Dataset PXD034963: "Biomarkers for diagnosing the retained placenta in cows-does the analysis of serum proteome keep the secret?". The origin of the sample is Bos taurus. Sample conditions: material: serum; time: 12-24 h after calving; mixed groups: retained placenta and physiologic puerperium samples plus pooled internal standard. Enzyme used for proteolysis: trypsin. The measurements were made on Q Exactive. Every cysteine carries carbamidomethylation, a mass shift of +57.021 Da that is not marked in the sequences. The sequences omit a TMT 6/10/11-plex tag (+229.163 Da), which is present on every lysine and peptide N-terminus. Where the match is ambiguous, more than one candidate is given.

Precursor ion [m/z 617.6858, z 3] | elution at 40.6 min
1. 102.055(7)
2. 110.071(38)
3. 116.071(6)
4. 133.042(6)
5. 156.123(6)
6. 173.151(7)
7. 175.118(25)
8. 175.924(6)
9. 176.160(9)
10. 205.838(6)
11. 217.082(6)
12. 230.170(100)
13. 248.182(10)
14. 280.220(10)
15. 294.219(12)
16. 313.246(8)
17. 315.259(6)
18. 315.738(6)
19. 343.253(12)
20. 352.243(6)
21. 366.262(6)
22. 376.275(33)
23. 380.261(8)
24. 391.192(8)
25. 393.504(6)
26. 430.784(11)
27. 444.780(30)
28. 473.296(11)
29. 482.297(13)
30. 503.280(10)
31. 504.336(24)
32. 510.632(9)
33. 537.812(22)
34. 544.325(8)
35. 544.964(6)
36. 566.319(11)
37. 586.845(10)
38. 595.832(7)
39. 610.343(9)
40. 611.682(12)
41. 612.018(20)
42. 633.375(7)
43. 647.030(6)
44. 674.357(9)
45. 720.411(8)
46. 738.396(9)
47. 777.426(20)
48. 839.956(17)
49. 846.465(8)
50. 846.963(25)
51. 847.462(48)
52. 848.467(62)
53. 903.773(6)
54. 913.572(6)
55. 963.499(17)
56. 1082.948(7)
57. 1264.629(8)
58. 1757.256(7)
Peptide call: KATEGQ(deam)GSEQK
Conf.: high, 99%
PTMs: deamidation on Q6
Theoretical neutral mass: 1850.0354 Da
Precursor error: +0.1 ppm
Source protein: Antithrombin-III (SERPINC1, P41361)
Residues: 62-72
Order not fixed by the main ion series: A2-T3
Matched peaks:
imm(E): 102.055
tag ion: 230.170
b1++: 294.219
y1: 376.275
b3++: 380.261
b4++: 444.780
b5++: 473.296
y2: 504.336
b6++: 537.812
b7++: 566.319
prec-H2O+++: 611.682
prec-NH3+++: 612.018
y3: 633.375
b9++: 674.357
y4: 720.411
b10++: 738.396
y5: 777.426
y7: 963.499
y10: 1264.629